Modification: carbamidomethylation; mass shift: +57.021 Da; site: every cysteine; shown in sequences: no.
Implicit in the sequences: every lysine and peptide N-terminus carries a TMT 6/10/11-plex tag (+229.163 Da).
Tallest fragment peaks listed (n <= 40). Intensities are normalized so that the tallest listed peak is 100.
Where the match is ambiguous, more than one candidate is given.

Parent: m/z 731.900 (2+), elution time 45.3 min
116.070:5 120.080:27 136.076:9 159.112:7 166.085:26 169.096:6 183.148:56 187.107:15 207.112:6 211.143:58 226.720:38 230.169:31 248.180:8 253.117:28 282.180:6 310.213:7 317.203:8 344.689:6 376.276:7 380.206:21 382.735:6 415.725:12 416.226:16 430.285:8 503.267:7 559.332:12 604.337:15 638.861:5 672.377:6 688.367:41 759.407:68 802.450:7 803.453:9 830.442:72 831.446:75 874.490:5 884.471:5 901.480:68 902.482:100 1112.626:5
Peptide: SLEEAAAPLVSF
Match probability: 0.99
Molecular formula: C64[13C]4H108N13[15N]O21; Calculated monoisotopic mass: 1461.7918 Da; Backbone bonds with an ion: 9 of 11
Assignments: [(120.080, "F immonium"), (166.085, "y1+"), (230.169, "whole tag"), (253.117, "y2+"), (282.180, "internal APL"), (310.213, "internal PLV"), (317.203, "b1+"), (430.285, "b2+"), (559.332, "b3+"), (688.367, "b4+"), (759.407, "b5+"), (802.450, "a6+"), (830.442, "b6+"), (831.446, "b6+ isotope"), (901.480, "b7+")]

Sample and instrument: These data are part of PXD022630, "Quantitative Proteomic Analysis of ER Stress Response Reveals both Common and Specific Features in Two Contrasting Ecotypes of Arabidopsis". Organism: Arabidopsis thaliana. Sample details: material: whole seedlings. The enzyme used for digestion was trypsin. Fragmentation: HCD; instrument: Q Exactive.